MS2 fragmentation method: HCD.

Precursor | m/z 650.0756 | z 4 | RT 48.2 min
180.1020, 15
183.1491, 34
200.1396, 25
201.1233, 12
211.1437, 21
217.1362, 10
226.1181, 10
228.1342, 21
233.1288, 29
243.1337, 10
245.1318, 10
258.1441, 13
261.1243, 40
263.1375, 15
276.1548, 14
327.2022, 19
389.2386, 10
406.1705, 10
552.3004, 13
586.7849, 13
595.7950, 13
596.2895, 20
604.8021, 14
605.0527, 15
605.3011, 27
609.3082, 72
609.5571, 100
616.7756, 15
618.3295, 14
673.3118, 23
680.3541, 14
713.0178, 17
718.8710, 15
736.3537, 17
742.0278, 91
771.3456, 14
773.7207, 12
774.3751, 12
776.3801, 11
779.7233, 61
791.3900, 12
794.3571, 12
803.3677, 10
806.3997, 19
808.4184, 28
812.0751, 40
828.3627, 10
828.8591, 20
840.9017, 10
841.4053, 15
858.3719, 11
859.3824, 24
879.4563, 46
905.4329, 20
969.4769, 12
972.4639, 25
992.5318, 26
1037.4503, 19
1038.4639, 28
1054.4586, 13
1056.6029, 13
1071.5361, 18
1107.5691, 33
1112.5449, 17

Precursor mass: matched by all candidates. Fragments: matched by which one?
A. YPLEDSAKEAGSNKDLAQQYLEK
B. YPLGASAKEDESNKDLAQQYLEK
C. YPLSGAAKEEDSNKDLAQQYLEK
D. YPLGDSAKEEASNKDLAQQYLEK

Pick C, YPLSGAAKEEDSNKDLAQQYLEK.

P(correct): 99%
Labelled peaks: y2 276.1548, y3 389.2386, y4 552.3004, y5 680.3541, y6 808.4184, y7 879.4563, y8 992.5318, y9 1107.5691, y10^2+ 618.3295, y12^2+ 718.8710, y13^2+ 776.3801, y14^2+ 840.9017, y15^2+ 905.4329, y16^2+ 969.4769, y19^3+ 713.0178, y20^2+ 1112.5449, y20^3+ 742.0278, y21^3+ 779.7233, y22^3+ 812.0751, y22^4+ 609.3082, b2 261.1243, b15^2+ 803.3677, y2-18 258.1441, y6-17 791.3900, b15-18^2+ 794.3571, a2 233.1288, internal-PL-28 183.1491, internal-AK 200.1396, internal-LS 201.1233, internal-PL 211.1437, internal-LE 243.1337, y22^4+ iso1 609.5571, y14^2+ iso1 841.4053